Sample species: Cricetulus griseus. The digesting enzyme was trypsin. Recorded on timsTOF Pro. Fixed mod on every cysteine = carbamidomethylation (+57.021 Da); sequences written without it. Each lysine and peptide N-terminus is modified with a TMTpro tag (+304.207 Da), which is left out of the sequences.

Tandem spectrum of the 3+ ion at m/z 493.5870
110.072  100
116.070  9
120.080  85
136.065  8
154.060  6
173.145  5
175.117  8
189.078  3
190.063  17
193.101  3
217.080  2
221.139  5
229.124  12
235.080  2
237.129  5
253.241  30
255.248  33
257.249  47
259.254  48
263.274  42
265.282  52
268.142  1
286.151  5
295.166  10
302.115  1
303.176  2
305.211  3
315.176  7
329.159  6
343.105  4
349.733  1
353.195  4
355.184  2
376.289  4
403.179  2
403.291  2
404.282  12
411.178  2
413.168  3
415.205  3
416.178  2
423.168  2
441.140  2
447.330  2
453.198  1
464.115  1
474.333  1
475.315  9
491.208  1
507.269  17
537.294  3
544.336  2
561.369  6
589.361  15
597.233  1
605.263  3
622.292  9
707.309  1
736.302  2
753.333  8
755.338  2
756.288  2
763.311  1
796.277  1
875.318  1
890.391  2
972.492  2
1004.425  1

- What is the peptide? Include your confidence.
  1) VANHMDGFQR (99%)

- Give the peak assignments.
  175.117 (y1), 303.176 (y2), 507.269 (y4), 622.292 (y5), 753.333 (y6), 890.391 (y7), 1004.425 (y8), 404.282 (b1), 475.315 (b2), 589.361 (b3), 972.492 (b6), 286.151 (y2-NH3), 605.263 (y5-NH3), 736.302 (y6-NH3), 376.289 (a1), 447.330 (a2), 561.369 (a3), 110.072 (immonium H), 120.080 (immonium F), 305.211 (intact tag)

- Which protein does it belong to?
  LIM domain-containing protein 1 (H671_4g13220, A0A061I149), residues 935 to 944; it is shared, with other genes numbering 1.

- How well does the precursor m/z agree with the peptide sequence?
  That is an error of -2.0 ppm, since the calculated m/z is 493.5880.